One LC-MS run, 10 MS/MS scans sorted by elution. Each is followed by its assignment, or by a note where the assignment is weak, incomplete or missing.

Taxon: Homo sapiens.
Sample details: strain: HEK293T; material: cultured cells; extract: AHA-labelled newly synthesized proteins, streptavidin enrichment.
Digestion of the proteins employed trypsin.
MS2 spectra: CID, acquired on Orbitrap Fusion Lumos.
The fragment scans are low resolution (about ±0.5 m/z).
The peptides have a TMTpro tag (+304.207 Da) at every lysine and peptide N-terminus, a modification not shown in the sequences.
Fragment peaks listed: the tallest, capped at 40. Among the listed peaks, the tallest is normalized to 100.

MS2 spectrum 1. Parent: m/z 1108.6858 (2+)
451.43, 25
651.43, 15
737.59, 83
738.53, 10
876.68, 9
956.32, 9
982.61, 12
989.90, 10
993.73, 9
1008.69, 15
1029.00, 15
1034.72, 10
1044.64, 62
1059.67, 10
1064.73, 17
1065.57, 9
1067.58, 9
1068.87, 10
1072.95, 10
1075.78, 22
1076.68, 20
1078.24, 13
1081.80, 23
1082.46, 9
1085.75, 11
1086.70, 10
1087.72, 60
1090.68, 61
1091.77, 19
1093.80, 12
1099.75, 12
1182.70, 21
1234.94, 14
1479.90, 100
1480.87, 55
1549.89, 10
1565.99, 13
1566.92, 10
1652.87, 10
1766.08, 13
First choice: KPSISITTESLK, confident, 99%
Intensity explained: 48%
Cleavages seen: 6 of 11
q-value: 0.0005
Fragment annotation: [(1479.90, "y(11)"), (737.59, "b(1)"), (1480.87, "y(11) 13C"), (451.43, "y(1)"), (1182.70, "y(8)"), (651.43, "y(3)"), (1234.94, "b(6)"), (1565.99, "b(9)"), (1766.08, "b(11)"), (982.61, "y(6)"), (1093.80, "a(5)"), (1099.75, "precursor-H2O^2+"), (738.53, "b(1) 13C"), (1566.92, "b(9) 13C"), (1034.72, "b(4)"), (1652.87, "b(10)")]

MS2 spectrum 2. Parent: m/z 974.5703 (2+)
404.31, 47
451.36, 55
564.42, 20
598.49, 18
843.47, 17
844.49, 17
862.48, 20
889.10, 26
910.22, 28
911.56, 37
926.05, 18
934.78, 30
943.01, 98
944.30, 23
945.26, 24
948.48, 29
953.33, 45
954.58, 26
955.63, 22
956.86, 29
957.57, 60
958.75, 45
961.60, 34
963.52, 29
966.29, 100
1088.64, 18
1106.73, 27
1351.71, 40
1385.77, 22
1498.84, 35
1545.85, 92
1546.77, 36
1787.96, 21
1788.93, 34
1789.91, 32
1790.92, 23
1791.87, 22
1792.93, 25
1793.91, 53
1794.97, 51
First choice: VPINDGNGEAILK, fairly confident, 90%
Intensity explained: 13%
Cleavages seen: 5 of 12
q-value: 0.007
Fragment annotation: [(451.36, "y(1)"), (404.31, "b(1)"), (934.78, "y(6)"), (564.42, "y(2)"), (1088.64, "y(8)-NH3"), (843.47, "b(5)")]

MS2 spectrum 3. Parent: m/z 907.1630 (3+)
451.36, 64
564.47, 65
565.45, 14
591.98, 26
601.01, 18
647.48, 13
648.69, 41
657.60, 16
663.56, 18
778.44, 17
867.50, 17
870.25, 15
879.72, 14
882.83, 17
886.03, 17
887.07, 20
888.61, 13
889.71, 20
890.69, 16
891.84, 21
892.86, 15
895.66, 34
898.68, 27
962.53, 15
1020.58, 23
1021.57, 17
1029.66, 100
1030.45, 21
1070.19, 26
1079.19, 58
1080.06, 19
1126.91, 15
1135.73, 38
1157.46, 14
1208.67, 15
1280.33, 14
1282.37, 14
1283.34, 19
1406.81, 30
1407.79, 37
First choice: DNTVIDHTLPTPEAAEFLK, fairly confident, 90%
Intensity explained: 25%
Cleavages seen: 6 of 18
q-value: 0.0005
Fragment annotation: [(564.47, "y(2)"), (451.36, "y(1)"), (1406.81, "y(10)"), (601.01, "b(8)^2+"), (657.60, "b(9)^2+"), (962.53, "b(6)"), (1208.67, "y(8)"), (565.45, "y(2) 13C"), (879.72, "y(13)^2+")]

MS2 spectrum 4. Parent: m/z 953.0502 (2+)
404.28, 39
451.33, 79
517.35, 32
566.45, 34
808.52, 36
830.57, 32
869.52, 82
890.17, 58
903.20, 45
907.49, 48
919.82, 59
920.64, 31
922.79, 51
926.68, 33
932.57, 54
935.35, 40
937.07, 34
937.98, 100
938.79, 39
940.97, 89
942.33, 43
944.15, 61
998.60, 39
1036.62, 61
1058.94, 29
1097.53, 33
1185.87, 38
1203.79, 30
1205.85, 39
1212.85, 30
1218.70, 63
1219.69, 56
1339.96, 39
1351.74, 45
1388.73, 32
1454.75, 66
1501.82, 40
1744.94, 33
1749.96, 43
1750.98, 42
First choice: VLYQVEGFVDK, confident, 99%
Intensity explained: 38%
Cleavages seen: 7 of 10
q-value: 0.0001
Fragment annotation: [(869.52, "y(5)"), (451.33, "y(1)"), (1454.75, "b(10)"), (944.15, "precursor-H2O^2+"), (1036.62, "b(6)"), (907.49, "b(5)"), (1501.82, "y(10)"), (998.60, "y(6)"), (404.28, "b(1)"), (808.52, "b(4)"), (566.45, "y(2)"), (1097.53, "y(7)"), (517.35, "b(2)"), (1388.73, "y(9)"), (1212.85, "a(8)")]

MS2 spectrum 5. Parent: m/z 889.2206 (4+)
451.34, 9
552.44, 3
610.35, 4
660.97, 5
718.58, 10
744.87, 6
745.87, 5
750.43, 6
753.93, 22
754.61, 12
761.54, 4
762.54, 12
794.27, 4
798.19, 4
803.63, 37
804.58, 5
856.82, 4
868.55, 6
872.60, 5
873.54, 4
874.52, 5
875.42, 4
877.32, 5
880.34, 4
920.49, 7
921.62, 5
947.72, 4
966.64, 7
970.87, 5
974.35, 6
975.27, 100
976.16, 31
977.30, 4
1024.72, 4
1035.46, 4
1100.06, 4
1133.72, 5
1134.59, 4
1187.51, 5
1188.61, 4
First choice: M(+15.99)GQLGLGNQTDAVPSPAQIMYNGQPITK, fairly confident, 90%
Intensity explained: 59%
Cleavages seen: 10 of 27
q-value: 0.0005
Fragment annotation: [(975.27, "y(15)^2+"), (803.63, "b(13)^2+"), (753.93, "b(12)^2+"), (762.54, "y(4)"), (718.58, "b(11)^2+"), (451.34, "y(1)"), (920.49, "b(6)"), (750.43, "b(4)"), (872.60, "y(5)-H2O"), (921.62, "b(6) 13C"), (1024.72, "y(16)^2+"), (1100.06, "b(19)^2+"), (947.72, "y(6)"), (552.44, "y(2)")]

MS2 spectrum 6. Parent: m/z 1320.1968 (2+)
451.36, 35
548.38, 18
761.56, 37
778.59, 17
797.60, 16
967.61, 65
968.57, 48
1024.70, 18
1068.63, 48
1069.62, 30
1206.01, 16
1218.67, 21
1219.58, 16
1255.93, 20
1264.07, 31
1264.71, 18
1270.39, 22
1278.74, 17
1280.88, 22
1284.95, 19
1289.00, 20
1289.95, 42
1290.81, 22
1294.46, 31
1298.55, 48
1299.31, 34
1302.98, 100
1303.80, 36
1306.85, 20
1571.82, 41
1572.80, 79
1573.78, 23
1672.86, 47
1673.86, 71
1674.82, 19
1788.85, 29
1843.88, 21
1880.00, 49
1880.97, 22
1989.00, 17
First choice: SIFSLDTPEQYQEAFQK, fairly confident, 90%
Intensity explained: 25%
Cleavages seen: 4 of 16
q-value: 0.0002
Fragment annotation: [(967.61, "b(6)"), (1068.63, "b(7)"), (968.57, "b(6) 13C"), (1672.86, "y(11)"), (1571.82, "y(10)"), (451.36, "y(1)"), (1069.62, "b(7) 13C"), (797.60, "y(4)")]

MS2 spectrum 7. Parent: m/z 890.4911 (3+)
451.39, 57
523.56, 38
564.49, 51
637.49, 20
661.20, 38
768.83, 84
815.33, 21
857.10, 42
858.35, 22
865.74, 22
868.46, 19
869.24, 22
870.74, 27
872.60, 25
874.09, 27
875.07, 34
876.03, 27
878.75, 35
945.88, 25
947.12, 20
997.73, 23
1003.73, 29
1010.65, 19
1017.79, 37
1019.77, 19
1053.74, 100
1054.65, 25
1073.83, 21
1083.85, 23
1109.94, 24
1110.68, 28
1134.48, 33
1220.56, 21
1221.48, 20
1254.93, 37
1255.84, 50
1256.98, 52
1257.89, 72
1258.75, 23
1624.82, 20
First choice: LETMPLYLEDDIRPDIK, fairly confident, 90%
Intensity explained: 24%
Cleavages seen: 4 of 16
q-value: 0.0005
Fragment annotation: [(1053.74, "b(15)^2+"), (451.39, "y(1)"), (564.49, "y(2)"), (523.56, "y(6)^2+"), (945.88, "y(13)^2+"), (1109.94, "b(16)^2+"), (1624.82, "b(11)")]

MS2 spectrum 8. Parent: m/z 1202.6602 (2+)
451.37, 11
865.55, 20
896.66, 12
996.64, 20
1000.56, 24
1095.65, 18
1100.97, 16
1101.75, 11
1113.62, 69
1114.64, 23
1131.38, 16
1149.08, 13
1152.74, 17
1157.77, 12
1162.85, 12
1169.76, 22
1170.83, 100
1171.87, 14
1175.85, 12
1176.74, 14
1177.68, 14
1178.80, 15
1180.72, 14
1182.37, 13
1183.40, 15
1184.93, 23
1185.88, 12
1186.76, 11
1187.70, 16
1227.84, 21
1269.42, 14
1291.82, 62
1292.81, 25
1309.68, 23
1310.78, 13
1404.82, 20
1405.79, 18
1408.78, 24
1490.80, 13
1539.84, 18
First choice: EFQQYLPVVMGPLM(+15.99)K, fairly confident, 90%
Intensity explained: 48%
Cleavages seen: 6 of 14
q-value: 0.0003
Fragment annotation: [(1113.62, "b(6)"), (1291.82, "y(9)"), (1292.81, "y(9) 13C"), (1408.78, "b(9)"), (1000.56, "b(5)"), (1114.64, "b(6) 13C"), (1309.68, "b(8)"), (1404.82, "y(10)"), (865.55, "y(5)"), (996.64, "y(6)"), (1405.79, "y(10) 13C"), (1095.65, "y(7) or b(6)-H2O"), (1539.84, "b(10)"), (1176.74, "y(8)-H2O"), (1310.78, "b(8) 13C"), (451.37, "y(1)")]

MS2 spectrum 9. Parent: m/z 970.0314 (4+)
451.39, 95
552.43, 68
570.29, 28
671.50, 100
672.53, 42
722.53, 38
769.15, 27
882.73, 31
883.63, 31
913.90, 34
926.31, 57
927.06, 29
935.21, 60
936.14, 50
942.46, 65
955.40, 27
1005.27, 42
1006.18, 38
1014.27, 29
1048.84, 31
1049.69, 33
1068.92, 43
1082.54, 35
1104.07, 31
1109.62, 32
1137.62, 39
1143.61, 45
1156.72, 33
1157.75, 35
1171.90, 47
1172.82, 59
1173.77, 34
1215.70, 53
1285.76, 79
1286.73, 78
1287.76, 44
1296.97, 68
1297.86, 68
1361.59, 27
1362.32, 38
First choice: LGPVPSSTIEPAEAQSASSDLPQVLSTSTGLTK, fairly confident, 90%
Intensity explained: 49%
Cleavages seen: 10 of 32
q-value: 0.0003
Fragment annotation: [(671.50, "b(4)"), (451.39, "y(1)"), (1285.76, "b(10)"), (1286.73, "b(10) 13C"), (552.43, "y(2)"), (1296.97, "y(23)^2+"), (935.21, "b(16)^2+"), (926.31, "y(15)^2+ or b(16)-H2O^2+"), (1171.90, "b(21)^2+"), (672.53, "b(4) 13C"), (1005.27, "y(17)^2+"), (722.53, "y(4)"), (1156.72, "b(9)"), (1048.84, "y(18)^2+"), (1014.27, "b(18)^2+"), (1361.59, "y(24)^2+")]

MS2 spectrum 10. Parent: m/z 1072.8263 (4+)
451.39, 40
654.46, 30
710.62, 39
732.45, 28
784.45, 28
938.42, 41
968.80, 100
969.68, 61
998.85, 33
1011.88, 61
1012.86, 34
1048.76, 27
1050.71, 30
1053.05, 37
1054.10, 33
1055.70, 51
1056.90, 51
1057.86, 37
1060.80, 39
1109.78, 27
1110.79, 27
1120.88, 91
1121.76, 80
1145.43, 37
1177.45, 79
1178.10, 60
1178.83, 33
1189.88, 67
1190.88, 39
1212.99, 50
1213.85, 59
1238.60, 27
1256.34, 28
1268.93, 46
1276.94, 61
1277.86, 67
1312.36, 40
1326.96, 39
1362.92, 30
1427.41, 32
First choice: GIGTVTFEQSIEAVQAISMFNGQLLFDRPM(+15.99)HVK, leaning, 75% / GIGTVTFEQSIEAVQAISM(+15.99)FNGQLLFDRPMHVK, doubtful, 10%
Fragment annotation for the first candidate: [(968.80, "b(16)^2+"), (1120.88, "y(16)^2+"), (1177.45, "y(17)^2+"), (1276.94, "y(19)^2+"), (1212.99, "y(18)^2+"), (451.39, "y(1)"), (1060.80, "y(25)^3+"), (732.45, "b(5)"), (1109.78, "b(8)")]